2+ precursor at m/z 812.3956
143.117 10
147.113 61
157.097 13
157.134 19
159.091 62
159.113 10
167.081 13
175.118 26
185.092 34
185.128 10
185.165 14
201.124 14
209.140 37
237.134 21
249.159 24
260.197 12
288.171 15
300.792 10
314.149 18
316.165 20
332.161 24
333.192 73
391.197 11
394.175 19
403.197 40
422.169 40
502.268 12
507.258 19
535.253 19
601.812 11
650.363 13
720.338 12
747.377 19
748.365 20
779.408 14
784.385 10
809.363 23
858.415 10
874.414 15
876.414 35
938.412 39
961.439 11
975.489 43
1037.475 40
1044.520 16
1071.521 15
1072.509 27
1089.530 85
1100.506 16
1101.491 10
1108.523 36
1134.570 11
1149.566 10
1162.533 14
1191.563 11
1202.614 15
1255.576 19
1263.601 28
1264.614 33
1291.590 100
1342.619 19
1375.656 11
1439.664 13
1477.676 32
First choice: Q(-17.03)FYINVEREEWK, probability 0.70; something unlisted, probability 0.30
Ions assigned: 147.11: y1+ | 159.09: immonium W | 316.17: y2-NH3+ | 333.19: y2+ | 391.20: int(YIN) | 394.18: a3+ | 422.17: b3+ | 507.26: a4+ | 535.25: b4+ | 601.81: y9++ | 747.38: y5+ | 748.37: b6+ | 858.42: y6-H2O+ | 876.41: y6+ | 975.49: y7+ | 1071.52: y8-H2O+ | 1072.51: y8-NH3+ | 1089.53: y8+ | 1202.61: y9+ | 1263.60: a10+ | 1264.61: a10+ isotope | 1291.59: b10+ | 1477.68: b11+

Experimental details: The sample was sourced from Rattus norvegicus. Sample conditions: strain: Sprague-Dawley; material: liver; treatment: none (standard diet alone); dose: 0 mg/kg body weight; medium: standard diet; time: 12 weeks. Cleavage enzyme: trypsin. The spectra come from Q Exactive, and fragmentation was by HCD.